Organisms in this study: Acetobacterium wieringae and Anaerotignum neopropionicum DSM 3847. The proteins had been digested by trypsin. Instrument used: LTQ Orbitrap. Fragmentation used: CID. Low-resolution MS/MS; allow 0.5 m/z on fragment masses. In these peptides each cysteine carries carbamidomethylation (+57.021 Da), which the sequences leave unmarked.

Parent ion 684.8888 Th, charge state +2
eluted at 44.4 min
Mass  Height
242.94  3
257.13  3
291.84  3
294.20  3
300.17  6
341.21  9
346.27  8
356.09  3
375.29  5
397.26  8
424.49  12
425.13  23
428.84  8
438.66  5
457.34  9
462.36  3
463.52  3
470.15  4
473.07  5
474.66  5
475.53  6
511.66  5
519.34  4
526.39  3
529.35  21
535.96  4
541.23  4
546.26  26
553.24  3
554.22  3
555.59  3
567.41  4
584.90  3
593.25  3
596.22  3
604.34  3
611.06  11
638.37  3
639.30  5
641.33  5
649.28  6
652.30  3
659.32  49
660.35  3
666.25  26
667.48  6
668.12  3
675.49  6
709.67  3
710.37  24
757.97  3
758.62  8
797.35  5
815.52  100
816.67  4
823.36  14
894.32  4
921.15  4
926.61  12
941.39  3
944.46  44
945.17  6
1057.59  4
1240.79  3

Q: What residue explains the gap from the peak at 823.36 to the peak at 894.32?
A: The spacing comes out at 70.96. That corresponds to alanine (A), residue mass 71.04.

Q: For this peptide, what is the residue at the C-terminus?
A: K = lysine.

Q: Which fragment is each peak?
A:
346.27: y_3
546.26: y_5
659.32: y_6
758.62: y_7
815.52: y_8
944.46: y_9
1057.59: y_10
425.13: b_4
554.22: b_5
611.06: b_6
710.37: b_7
823.36: b_8
894.32: b_9
257.13: y_2-H2O
457.34: y_4-H2O
641.33: y_6-H2O
797.35: y_8-H2O
926.61: y_9-H2O
294.20: b_3-H2O
593.25: b_6-H2O
397.26: a_4
529.35: y_10²⁺ or y_5-NH3
660.35: y_6 M+1
816.67: y_8 M+1

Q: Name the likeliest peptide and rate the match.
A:
1. (-17.03)-QSIIEGVIAEAKK (confidence 99%)